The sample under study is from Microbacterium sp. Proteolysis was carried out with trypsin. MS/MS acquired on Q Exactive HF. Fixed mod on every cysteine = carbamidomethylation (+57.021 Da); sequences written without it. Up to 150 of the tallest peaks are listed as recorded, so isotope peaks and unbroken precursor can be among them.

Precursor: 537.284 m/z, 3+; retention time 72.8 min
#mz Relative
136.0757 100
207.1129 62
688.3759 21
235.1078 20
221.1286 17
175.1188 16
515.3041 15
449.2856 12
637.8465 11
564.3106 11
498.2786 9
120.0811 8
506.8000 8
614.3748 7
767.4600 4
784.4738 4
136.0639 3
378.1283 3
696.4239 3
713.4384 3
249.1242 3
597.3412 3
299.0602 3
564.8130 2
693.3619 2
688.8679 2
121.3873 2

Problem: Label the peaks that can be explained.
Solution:
175.1188  y1 +R
515.3041  y4 +PSR
614.3748  y5 +V
713.4384  y6 +V
784.4738  y7 +A
449.2856  y8 2+ +I
506.8000  y9 2+ +D
564.3106  y10 2+ +D
637.8465  y11 2+ +F
688.3759  y12 2+ +T
235.1078  b2 +AY
498.2786  y4-NH3
597.3412  y5-NH3
696.4239  y6-NH3
767.4600  y7-NH3
207.1129  a2
221.1286  int(TF-CO)
249.1242  int(TF)
378.1283  int(FDD)
120.0811  imm(F)
136.0757  imm(Y)
564.8130  y10 2+ M+1

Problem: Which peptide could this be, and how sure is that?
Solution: {"AYTFDDIAVVPSRR": 0.99}

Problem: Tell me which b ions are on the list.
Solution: b2.

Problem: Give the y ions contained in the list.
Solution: y1, y4, y5, y6, y7, y8, y9, y10, y11 and y12.

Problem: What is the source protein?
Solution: Guanosine monophosphate reductase (MTE01_01150, A0A4Y3QIZ3, Microbacterium testaceum), residues 16 to 29; the same sequence is also encoded elsewhere (other genes: 5).

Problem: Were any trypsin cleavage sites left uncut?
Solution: 1, on the C-terminal side of R13.